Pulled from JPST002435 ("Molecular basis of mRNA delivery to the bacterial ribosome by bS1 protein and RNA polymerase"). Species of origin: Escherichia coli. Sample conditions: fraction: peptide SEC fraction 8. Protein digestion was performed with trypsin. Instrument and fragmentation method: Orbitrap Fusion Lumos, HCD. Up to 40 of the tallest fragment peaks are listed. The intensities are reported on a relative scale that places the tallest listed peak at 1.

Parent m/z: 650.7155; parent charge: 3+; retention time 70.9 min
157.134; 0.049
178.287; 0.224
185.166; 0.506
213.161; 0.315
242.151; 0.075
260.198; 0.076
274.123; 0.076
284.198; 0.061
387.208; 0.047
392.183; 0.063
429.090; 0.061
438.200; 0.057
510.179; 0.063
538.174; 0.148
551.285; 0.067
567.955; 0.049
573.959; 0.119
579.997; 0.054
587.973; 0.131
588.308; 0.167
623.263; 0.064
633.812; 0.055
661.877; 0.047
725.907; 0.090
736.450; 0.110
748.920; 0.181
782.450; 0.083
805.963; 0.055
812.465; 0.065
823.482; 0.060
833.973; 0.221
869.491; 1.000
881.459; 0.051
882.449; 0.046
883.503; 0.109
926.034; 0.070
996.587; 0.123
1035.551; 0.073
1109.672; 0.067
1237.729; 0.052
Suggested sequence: VIAGIMQQILASHQVTLK
Posterior probability: 99%
Modifications: none
Calculated monoisotopic mass: 1949.1132 Da
Bonds covered: 10 of 17
Stretches of unproven order: G4-I5, M6-Q7, S12-T16, L17-K18
Assignments:
y16++ 869.491
a2 185.166
b2 213.161
y15++ 833.973
y13++ 748.920
y9 996.587
y8 883.503
y2 260.198
int(QI) 242.151
y17++ 926.034
y10 1109.672
y7 812.465
b3 284.198
y16+++ 579.997
y11 1237.729